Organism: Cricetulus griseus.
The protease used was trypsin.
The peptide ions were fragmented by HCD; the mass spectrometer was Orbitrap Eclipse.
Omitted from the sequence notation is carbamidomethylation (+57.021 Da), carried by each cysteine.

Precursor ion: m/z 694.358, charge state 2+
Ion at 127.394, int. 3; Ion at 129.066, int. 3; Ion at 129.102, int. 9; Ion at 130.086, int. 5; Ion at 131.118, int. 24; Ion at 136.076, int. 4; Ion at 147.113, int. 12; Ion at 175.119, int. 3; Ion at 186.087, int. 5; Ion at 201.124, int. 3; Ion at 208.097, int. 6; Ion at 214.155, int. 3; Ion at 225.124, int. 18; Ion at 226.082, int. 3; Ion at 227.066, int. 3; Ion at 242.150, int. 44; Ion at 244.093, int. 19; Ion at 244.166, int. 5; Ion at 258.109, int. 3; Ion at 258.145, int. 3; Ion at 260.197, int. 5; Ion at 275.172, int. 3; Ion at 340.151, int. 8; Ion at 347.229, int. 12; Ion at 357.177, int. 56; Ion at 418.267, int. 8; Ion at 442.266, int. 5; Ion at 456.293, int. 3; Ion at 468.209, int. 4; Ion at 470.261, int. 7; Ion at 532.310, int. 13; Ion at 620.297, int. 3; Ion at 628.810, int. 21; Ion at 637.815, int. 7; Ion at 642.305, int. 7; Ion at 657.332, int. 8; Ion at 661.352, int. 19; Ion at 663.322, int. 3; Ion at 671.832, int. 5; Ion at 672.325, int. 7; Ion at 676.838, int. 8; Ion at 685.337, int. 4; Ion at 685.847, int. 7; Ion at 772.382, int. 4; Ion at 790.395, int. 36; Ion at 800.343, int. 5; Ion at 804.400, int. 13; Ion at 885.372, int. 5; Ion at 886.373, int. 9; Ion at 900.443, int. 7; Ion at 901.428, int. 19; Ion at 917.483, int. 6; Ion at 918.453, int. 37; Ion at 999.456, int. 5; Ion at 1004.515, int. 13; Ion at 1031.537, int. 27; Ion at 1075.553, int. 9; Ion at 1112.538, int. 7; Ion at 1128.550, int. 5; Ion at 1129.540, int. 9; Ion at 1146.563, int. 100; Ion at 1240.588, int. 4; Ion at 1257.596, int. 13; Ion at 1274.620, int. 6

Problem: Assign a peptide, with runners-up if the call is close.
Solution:
1) IQDLQEENASLK | 99%

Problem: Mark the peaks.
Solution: y1 (147.11), y2 (260.20), y3 (347.23), y4 (418.27), y5 (532.31), y6 (661.35), y7 (790.40), y8 (918.45), y9 (1031.54), y10 (1146.56), y11 (1274.62), y11++ (637.82), b2 (242.15), b3 (357.18), b4 (470.26), y1-H2O (129.10), y1-NH3 (130.09), y7-H2O (772.38), y8-H2O (900.44), y8-NH3 (901.43), y10-H2O (1128.55), y10-NH3 (1129.54), y11-NH3 (1257.60), y11-H2O++ (628.81), b2-NH3 (225.12), b3-NH3 (340.15), a2 (214.16), a4 (442.27), precursor-NH3++ (685.85), int NA (186.09), int SL (201.12), int QD (244.09), int QE (258.11)

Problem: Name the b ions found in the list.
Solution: b2, b3 and b4.

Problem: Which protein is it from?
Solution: Kinectin 1 (Ktn1, A0A8C2MDD5), residues 897 to 908; the same sequence is also encoded elsewhere (other genes: 1).